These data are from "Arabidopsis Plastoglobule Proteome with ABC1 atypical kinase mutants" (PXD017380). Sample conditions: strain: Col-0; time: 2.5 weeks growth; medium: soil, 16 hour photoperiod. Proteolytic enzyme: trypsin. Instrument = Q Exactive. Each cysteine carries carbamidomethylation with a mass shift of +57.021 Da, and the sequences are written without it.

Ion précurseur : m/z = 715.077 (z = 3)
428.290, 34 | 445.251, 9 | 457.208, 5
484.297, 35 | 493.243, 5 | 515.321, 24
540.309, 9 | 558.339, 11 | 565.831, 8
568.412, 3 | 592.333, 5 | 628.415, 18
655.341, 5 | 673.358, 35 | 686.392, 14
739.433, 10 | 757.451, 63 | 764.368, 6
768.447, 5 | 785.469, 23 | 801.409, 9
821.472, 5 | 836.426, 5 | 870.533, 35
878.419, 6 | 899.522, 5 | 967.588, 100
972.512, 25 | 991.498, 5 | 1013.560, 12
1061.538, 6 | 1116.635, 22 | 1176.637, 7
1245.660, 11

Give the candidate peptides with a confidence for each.
LVQPTFVLDYPIEISPLAK
Estimated confidence: almost certain, 99%
Also possible: none close

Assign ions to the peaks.
428.29: y(4) | 515.32: y(5) | 757.45: y(7) | 870.53: y(8) | 967.59: y(9) | 484.30: y(9)(2+) | 565.83: y(10)(2+) | 686.39: b(6) | 785.47: b(7) | 1176.64: b(10) | 739.43: y(7)-H2O | 540.31: int PIEIS | 673.36: int PTFVLD

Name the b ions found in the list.
b6, b7 and b10.

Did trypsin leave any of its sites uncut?
Missed cleavages: none.